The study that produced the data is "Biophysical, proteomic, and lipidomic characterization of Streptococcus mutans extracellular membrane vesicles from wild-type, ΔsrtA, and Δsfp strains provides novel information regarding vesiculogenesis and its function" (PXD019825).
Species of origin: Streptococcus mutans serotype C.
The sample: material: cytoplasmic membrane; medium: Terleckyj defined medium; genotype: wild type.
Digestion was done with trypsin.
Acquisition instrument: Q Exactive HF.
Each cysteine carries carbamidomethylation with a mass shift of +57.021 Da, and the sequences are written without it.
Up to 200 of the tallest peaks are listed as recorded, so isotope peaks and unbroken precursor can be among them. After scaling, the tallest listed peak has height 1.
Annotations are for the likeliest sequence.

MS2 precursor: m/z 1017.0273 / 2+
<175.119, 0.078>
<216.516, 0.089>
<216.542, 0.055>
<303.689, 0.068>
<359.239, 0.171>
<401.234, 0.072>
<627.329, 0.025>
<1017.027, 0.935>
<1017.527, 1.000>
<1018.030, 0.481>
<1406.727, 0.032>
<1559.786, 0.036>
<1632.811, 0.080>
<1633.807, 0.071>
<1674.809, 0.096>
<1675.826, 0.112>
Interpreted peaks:
m/z 1017.53: p 2+ isotope
m/z 1017.03: p 2+
m/z 1018.03: p 2+ 2nd isotope
m/z 359.24: y3
m/z 1675.83: b14 isotope
m/z 1674.81: b14
m/z 1632.81: y14
m/z 175.12: y1
m/z 401.23: b3
m/z 1633.81: y14 isotope
m/z 1559.79: b13
m/z 1406.73: y12
m/z 627.33: b5
Proposed sequence: LMRPEAQIQSYIEDALR 90%
PTMs: none
Theoretical neutral mass: 2032.0412 Da
Precursor error: -0.5 ppm
Matched intensity: 94%
Cleavages seen: 5 of 16
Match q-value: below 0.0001
Protein match: SPFH domain-containing protein (IGS65_006640, A0AAX1K0Y4)
Protein positions: 105-121
Residues whose order the peaks leave open: L1-R3, P4-E5, A6-E13, A15-L16